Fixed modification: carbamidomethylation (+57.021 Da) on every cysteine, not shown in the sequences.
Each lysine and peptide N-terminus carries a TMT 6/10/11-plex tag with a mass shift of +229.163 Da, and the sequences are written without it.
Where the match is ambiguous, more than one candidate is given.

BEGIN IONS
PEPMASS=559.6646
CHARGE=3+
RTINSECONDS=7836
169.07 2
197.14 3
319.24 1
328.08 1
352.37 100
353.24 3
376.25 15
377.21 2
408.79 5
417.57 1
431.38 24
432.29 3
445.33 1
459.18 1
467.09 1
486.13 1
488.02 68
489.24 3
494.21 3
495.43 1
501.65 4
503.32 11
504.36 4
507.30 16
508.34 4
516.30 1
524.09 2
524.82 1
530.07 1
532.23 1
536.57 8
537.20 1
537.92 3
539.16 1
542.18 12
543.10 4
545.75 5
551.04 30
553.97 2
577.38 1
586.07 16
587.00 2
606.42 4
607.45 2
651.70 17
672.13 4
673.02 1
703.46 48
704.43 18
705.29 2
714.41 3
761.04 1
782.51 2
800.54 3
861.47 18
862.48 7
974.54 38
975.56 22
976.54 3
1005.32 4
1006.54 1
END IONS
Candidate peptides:
  NALADFLPVMK - 99%
Calculated mass: 1675.9737 Da
Precursor error: -1.0 ppm
Bond coverage: 6 of 10
Ion assignments:
| m/z | ion |
|---|---|
| 376.25 | y1 |
| 507.30 | y2 |
| 606.42 | y3 |
| 703.46 | y4 |
| 352.37 | y4^2 |
| 408.79 | y5^2 |
| 714.41 | b5 |
| 861.47 | b6 |
| 431.38 | b6^2 |
| 974.54 | b7 |
| 488.02 | b7^2 |
| 536.57 | b8^2 |
| 586.07 | b9^2 |
| 651.70 | b10^2 |
| 377.21 | y1 13C |
| 508.34 | y2 13C |
| 607.45 | y3 13C |
| 704.43 | y4 13C |
| 862.48 | b6 13C |
| 975.56 | b7 13C |

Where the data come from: Sample source (organism): Homo sapiens. Proteolysis: trypsin. Fragmentation: CID; instrument: Orbitrap Fusion Lumos. Fragment tolerance: 0.5 m/z.